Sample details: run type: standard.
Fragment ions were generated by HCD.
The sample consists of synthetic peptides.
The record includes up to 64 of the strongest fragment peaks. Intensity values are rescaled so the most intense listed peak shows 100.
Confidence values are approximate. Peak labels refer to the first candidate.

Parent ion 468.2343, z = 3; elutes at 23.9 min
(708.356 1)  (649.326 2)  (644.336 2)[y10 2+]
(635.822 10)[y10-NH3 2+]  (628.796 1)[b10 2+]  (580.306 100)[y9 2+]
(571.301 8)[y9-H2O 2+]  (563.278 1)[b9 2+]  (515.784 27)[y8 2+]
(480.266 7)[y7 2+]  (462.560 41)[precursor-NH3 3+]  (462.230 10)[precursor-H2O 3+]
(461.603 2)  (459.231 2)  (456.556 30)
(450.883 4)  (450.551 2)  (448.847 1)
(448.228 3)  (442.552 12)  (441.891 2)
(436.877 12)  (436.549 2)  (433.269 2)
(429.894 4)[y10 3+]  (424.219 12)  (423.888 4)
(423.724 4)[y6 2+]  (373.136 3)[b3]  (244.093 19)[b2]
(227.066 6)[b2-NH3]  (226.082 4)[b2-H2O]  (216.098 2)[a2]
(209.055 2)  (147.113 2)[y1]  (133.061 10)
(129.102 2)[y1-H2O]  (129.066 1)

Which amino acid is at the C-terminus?
Lysine, written K.

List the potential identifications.
DQEALFRHQMK
Assignment confidence: 99%